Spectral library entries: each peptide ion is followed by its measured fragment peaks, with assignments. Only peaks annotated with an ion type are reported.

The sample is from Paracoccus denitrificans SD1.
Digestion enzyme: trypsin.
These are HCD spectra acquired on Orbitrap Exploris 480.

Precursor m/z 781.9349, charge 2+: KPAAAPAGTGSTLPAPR
> 143.081 = 135 int(AA)
> 169.097 = 610 int(PA)
> 208.143 = 104 b2-H2O
> 209.129 = 206 b2-NH3
> 226.155 = 1317 b2
> 240.134 = 1941 int(PAA)
> 255.145 = 199 y2-NH3
> 272.171 = 187 y2
> 279.183 = 902 b3-H2O
> 297.192 = 1312 b3
> 311.171 = 3004 int(PAAA)
> 368.229 = 1859 b4
> 411.272 = 600 a5
> 421.256 = 136 b5-H2O
> 439.266 = 5320 b5
> 562.806 = 824 y12^2
> 598.324 = 498 y13^2
> 607.362 = 157 b7
> 717.888 = 1172 y16^2
> 718.391 = 1232 y16^2 isotope
> 772.930 = 2966 p-H2O^2
> 773.430 = 3489 p-NH3^2
> 798.446 = 411 y8
> 899.495 = 428 y9
> 956.516 = 643 y10
> 1027.553 = 239 y11
> 1106.590 = 169 b13-NH3
> 1124.606 = 10000 y12
> 1195.640 = 1563 y13
> 1266.674 = 1452 y14
> 1337.710 = 1219 y15
Estimated probability: 99%

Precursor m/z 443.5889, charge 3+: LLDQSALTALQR
> 101.071 = 2881 imm. Q
> 145.097 = 834 int(TA-CO)
> 173.092 = 1333 int(TA)
> 175.119 = 3965 y1
> 199.180 = 5786 a2
> 227.175 = 972 b2
> 244.093 = 2190 int(DQ)
> 286.150 = 778 y2-NH3
> 303.178 = 3213 y2
> 342.207 = 491 b3
> 357.176 = 605 int(LDQ)
> 399.233 = 572 y3-NH3
> 416.261 = 7065 y3
> 487.298 = 7681 y4
> 557.296 = 907 b5
> 588.347 = 10000 y5
> 610.323 = 641 b6-H2O
> 628.331 = 1763 b6
> 683.411 = 748 y6-H2O
> 701.427 = 2537 y6
> 754.448 = 682 y7-H2O
> 841.488 = 818 y8-H2O
> 842.480 = 591 y8-NH3
> 859.498 = 831 y8
Estimated probability: 99%

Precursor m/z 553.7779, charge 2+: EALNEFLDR
> 84.045 = 809 imm. E-H2O
> 86.097 = 10000 imm. L/I
> 87.056 = 360 imm. N
> 88.040 = 393 imm. D
> 102.055 = 843 a1
> 112.087 = 317 imm. R-NH3
> 120.081 = 1364 imm. F
> 157.133 = 1157 int(AL-CO)
> 158.092 = 982 y1-NH3
> 173.092 = 1674 a2
> 175.119 = 2712 y1
> 183.077 = 823 b2-H2O
> 185.129 = 674 int(AL)
> 200.140 = 410 int(LN-CO)
> 201.087 = 2136 b2
> 201.124 = 586 int(LD-CO)
> 228.135 = 722 int(LN)
> 229.120 = 320 int(LD)
> 244.092 = 520 int(NE)
> 290.145 = 1080 y2
> 296.161 = 311 b3-H2O
> 357.179 = 278 int(LNE)
> 403.230 = 1605 y3
> 539.245 = 468 b5-H2O
> 550.298 = 2278 y4
> 679.341 = 1486 y5
> 776.354 = 626 y6-NH3
> 793.383 = 3013 y6
> 906.470 = 1108 y7
Estimated probability: 99%

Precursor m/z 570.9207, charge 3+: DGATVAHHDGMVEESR
> 145.061 = 2251 a2
> 173.056 = 10000 b2
> 201.123 = 693 int(TV)
> 209.104 = 1406 int(AH)
> 244.092 = 2778 b3
> 262.151 = 1522 y2
> 327.129 = 2430 b4-H2O
> 391.192 = 1097 y3
> 481.210 = 825 b10^2
> 520.237 = 1488 y4
> 530.228 = 3308 y9^2
> 598.757 = 4744 y10^2
> 619.304 = 1186 y5
> 634.276 = 5132 y11^2
> 683.810 = 3550 y12^2
> 734.332 = 8545 y13^2
> 807.372 = 2810 y7
> 922.396 = 3889 y8
> 1059.452 = 4497 y9
Estimated probability: 99%